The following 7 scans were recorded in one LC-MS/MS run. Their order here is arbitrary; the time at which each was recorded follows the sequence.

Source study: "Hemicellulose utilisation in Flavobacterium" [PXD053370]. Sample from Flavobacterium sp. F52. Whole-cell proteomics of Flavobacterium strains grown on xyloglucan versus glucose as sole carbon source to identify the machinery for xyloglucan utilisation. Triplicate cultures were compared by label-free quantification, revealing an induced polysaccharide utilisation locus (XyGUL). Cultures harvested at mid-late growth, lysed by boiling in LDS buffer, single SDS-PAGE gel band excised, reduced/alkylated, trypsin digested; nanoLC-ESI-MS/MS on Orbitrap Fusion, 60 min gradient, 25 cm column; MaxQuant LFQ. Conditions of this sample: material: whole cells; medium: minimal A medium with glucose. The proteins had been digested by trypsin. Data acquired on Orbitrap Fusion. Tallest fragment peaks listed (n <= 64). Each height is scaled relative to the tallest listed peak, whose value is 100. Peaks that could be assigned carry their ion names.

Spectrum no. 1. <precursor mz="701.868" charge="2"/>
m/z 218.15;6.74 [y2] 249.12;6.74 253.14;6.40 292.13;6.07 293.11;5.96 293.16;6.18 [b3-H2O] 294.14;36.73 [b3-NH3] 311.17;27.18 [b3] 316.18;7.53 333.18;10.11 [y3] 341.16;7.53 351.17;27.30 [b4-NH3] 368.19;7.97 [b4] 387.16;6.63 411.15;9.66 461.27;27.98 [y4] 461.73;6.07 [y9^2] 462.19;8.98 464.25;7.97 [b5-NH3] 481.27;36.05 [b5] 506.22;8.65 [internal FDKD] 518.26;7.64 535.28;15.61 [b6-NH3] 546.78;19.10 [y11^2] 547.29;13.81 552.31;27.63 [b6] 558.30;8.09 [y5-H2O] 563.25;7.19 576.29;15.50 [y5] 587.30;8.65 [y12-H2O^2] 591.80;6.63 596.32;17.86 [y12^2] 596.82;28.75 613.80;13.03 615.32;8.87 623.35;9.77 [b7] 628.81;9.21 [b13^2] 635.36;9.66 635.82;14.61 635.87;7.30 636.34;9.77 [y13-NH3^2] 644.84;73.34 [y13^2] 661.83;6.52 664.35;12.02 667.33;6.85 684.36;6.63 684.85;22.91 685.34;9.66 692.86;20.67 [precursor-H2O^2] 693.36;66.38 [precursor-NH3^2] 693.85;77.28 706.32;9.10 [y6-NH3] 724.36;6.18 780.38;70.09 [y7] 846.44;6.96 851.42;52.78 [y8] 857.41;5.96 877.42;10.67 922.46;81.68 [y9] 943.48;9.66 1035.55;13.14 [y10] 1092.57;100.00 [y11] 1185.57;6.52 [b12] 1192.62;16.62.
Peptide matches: {"NPVGLAAGFDKDAK": "99%"}
tR = 24.8 min

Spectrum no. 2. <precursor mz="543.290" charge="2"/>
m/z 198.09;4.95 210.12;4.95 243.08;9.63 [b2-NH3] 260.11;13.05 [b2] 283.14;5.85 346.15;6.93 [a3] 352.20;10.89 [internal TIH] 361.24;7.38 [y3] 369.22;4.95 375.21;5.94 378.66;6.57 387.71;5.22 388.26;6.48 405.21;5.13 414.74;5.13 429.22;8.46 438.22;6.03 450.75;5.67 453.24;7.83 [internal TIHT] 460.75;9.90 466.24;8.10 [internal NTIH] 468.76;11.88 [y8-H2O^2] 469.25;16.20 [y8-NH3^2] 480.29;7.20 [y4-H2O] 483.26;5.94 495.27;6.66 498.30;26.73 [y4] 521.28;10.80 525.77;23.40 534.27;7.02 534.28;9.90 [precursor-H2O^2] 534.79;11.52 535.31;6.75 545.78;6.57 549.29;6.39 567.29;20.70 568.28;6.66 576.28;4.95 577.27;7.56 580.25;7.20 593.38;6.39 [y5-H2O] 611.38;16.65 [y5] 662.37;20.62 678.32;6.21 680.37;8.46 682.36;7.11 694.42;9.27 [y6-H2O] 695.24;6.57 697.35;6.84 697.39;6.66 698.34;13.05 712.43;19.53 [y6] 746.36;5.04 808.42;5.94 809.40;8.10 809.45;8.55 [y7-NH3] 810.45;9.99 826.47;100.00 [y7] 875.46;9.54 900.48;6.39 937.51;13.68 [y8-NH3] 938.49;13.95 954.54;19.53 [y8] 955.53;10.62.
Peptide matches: {"MQNTIHTLK": "99%"}
tR = 14.1 min

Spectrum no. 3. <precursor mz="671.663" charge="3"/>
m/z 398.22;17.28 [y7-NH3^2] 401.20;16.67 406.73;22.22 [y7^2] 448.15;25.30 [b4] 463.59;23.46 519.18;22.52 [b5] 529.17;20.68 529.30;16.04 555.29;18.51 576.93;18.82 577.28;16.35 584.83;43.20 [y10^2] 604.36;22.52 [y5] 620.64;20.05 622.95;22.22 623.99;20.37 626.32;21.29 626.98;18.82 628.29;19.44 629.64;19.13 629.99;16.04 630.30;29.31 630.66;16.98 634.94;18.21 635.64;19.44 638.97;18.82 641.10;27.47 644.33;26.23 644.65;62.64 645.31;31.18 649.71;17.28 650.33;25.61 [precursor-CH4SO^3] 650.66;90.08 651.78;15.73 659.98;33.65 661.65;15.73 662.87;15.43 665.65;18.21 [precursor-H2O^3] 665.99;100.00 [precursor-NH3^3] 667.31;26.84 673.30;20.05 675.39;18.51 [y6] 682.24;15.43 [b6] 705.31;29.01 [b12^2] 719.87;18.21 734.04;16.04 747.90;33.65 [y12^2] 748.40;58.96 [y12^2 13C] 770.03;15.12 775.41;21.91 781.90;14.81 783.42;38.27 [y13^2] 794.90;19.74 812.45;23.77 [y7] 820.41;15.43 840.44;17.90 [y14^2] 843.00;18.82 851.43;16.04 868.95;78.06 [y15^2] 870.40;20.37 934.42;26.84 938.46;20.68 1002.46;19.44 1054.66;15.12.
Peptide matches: {"M(ox)EGNAYYDKIHAELSKK": "99%"}
tR = 25.0 min

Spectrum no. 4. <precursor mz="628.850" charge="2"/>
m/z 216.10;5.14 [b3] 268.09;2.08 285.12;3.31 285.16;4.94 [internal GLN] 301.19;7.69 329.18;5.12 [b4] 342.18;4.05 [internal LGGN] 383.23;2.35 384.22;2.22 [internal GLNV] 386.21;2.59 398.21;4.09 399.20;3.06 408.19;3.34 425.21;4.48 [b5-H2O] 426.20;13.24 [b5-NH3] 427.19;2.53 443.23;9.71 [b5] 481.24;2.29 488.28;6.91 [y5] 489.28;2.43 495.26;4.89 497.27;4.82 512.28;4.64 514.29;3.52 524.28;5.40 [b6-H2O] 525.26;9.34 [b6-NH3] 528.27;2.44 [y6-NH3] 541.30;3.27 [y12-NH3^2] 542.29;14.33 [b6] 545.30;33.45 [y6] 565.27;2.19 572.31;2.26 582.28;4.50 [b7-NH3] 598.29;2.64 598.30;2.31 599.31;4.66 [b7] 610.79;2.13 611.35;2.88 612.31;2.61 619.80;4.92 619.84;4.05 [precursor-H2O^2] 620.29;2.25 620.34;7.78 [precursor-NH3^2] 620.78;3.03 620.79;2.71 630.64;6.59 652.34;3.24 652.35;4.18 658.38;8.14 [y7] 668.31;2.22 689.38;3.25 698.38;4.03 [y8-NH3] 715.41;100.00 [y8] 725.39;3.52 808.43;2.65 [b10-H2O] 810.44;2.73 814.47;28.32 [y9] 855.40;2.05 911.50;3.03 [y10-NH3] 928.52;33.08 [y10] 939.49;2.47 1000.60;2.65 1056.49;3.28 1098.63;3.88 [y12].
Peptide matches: {"SAGLNVGLGGNIGK": "99%"}
tR = 28.5 min

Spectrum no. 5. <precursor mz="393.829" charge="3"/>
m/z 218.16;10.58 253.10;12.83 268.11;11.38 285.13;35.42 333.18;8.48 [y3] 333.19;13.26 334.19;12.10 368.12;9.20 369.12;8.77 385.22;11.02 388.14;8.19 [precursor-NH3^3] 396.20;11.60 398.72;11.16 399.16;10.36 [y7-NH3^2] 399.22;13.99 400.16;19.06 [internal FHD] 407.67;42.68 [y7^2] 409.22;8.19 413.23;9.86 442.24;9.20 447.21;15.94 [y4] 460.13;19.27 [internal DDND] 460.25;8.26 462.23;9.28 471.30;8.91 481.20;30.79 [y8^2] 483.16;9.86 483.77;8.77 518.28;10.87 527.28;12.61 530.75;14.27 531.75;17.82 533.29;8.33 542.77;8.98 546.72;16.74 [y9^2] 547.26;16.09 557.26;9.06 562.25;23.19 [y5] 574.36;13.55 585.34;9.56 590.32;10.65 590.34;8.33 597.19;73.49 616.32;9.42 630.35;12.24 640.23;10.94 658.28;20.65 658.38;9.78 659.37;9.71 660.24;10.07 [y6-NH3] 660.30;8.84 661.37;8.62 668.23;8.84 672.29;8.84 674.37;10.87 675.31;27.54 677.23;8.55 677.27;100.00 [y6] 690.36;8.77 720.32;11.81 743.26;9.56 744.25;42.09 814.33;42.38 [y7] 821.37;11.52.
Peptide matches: {"SMFHDDNDAK": "99%"}
tR = 13.1 min

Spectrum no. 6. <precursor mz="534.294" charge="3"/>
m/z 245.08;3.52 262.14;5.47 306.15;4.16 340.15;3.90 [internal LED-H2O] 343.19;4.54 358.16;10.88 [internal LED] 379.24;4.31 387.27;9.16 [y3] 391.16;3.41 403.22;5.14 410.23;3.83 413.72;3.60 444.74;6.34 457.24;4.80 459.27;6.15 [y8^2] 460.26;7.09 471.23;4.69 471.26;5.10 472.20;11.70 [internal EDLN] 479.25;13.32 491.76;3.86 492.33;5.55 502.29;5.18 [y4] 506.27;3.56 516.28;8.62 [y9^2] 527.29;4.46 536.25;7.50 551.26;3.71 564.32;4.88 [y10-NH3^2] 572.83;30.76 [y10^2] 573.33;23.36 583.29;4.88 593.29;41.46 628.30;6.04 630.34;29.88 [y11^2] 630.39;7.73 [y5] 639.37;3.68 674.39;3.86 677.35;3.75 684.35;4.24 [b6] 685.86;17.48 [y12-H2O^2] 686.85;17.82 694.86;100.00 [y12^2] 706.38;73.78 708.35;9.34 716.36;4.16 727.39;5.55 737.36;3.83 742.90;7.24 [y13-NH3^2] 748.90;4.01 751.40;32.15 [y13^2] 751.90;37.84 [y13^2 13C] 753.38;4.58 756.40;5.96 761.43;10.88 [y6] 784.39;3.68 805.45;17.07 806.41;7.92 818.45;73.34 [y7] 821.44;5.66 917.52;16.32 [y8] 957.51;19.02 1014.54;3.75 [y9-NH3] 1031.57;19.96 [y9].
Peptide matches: {"VLEDLNVGMKDVIR": "99%"}
tR = 34.5 min

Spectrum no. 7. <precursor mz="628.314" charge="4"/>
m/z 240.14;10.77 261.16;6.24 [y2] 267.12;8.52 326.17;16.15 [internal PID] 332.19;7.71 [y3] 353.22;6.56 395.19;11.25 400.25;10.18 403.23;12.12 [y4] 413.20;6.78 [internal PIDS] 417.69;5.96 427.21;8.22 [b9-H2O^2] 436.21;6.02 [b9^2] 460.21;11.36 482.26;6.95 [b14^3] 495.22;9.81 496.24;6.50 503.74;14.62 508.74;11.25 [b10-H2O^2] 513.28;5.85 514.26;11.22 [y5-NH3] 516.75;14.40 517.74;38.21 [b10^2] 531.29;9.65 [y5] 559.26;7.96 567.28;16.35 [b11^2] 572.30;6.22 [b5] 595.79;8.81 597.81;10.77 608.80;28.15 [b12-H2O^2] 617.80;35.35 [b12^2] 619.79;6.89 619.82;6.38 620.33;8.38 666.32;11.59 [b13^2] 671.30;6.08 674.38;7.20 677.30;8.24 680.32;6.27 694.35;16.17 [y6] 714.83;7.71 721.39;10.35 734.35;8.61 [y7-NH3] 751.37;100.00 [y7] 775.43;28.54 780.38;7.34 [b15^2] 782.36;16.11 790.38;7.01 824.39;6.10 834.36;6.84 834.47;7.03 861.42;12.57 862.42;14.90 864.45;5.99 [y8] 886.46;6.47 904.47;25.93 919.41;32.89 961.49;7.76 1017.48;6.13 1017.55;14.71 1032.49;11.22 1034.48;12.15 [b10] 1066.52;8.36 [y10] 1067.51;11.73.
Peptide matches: {"VTPHHGGQGYVTPIDSIGYQAANK": "99%"}
tR = 25.7 min